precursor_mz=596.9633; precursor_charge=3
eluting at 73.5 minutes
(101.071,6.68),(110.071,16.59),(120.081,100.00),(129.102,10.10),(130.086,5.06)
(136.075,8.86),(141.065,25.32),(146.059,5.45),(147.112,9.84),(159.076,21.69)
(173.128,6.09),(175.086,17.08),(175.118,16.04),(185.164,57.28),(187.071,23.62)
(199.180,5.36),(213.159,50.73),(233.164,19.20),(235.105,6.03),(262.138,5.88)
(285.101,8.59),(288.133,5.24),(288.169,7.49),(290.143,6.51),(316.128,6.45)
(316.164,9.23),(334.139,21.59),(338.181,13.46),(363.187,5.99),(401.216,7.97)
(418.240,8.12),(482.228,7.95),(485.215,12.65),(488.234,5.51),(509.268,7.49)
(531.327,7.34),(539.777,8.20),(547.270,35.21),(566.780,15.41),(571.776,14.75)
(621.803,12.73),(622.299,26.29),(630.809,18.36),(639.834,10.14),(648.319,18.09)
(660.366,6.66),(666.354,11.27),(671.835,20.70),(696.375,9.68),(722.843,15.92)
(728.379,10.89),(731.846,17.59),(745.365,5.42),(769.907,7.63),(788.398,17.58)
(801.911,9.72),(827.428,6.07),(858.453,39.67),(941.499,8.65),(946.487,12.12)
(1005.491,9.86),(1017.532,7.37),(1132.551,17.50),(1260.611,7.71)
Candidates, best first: {"ADFISLHM[Oxidation]PLTPSTDK": "firm, 99%"}
Modified residues: oxidation on M8
Molecular formula: C79H125N19O26S
Monoisotopic mass: 1787.8764 Da
Matched intensity: 48%
Cleavages seen: 11 of 15
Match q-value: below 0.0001
From protein: D-3-phosphoglycerate dehydrogenase (AXG93_1333s1150, A0A176WQX5)
Residues: 283-298
Species: Marchantia polymorpha
Fragment annotation:
- Imm-H, 110.071
- Imm-F, 120.081
- y1-H2O, 129.102
- y1-NH3, 130.086
- y1, 147.112
- a2, 159.076
- b2, 187.071
- y2, 262.138
- internal-HM[Oxidation], 285.101
- b3-H2O, 316.128
- b3, 334.139
- internal-SLH, 338.181
- y3, 363.187
- internal-SLHM[Oxidation], 485.215
- y10-CH4SO 2+, 539.777
- y5, 547.270
- y10 2+, 571.776
- y12-CH4SO 2+, 639.834
- y6, 648.319
- y12 2+, 671.835
- y13-CH4SO 2+, 696.375
- y13 2+, 728.379
- y14-CH4SO 2+, 769.907
- y14 2+, 801.911
- y8, 858.453
- y9, 1005.491

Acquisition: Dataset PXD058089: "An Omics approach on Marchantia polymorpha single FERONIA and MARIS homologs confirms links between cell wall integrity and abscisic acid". The sample analysed here came from Marchantia polymorpha. Sample details: run type: fraction series; material: thallus with rhizoids; pooled conditions: Tak-1, Tak-2, Mpfer-1, Mpmri-1; extract: strong cation exchange fractionation; fraction: SCX fraction 8. The enzyme used for digestion was trypsin. Setup: Q Exactive Plus, HCD.